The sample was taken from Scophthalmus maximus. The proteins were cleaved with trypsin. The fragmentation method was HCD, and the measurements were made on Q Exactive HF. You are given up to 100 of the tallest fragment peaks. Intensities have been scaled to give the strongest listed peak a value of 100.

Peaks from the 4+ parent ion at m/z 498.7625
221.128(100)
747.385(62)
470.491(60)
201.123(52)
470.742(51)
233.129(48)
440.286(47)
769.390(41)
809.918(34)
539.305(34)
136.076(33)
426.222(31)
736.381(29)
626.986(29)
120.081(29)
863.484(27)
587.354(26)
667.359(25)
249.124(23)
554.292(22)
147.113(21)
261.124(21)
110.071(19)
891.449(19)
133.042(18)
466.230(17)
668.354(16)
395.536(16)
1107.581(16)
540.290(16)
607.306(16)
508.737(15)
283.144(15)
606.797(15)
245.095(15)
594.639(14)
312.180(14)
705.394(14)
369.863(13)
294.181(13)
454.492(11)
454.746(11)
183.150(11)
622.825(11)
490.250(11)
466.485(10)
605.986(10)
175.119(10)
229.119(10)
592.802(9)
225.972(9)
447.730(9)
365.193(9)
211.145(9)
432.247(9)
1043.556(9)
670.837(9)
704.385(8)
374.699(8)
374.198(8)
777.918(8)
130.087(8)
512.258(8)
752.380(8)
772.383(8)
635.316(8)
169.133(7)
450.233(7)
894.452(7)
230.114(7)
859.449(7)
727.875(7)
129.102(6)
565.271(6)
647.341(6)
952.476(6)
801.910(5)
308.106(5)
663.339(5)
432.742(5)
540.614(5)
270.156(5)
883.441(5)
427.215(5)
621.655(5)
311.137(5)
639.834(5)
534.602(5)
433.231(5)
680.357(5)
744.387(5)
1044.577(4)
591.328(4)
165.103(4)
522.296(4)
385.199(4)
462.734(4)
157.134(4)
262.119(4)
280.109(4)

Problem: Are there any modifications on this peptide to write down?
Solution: Yes, it is modified: oxidation on M9.

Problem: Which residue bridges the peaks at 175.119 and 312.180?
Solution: Difference 137.061, in line with histidine (H) (residue mass 137.059).

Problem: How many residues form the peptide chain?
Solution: 16 residues long.

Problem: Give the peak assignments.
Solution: y1+ = 175.119, y2+ = 312.180, y3+ = 426.222, y4+ = 539.305, y4++ = 270.156, y5+ = 667.359, y7+ = 863.484, y7++ = 432.247, y9+ = 1107.581, y9++ = 554.292, y9+++ = 369.863, y10++ = 622.825, y12++ = 736.381, y13++ = 809.918, y14++ = 891.449, y14+++ = 594.639, y15+++ = 626.986, y15++++ = 470.491, b2+ = 211.145, b5+ = 635.316, b9++ = 565.271, b11++ = 663.339, y12-CH4SO++ = 704.385, y12-NH3++ = 727.875, y13-CH4SO++ = 777.918, y14-CH4SO++ = 859.449, a2+ = 183.150, int. NIH = 365.193, int. FNIH = 512.258, int. PYFNIH = 772.383, H immonium = 110.071, F immonium = 120.081, Y immonium = 136.076, y15++++ isotope = 470.742

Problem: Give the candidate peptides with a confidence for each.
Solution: IPYFNIHPM[Oxidation]PVQLNHR 0.99
Further peaks fit a co-eluting peptide: TFC[Carbamidomethyl]FPPVK (2+), giving y1+ = 147.113, b2+ = 249.124, y4+ = 440.286, y5+ = 587.354, y6+ = 747.385, y7+ = 894.452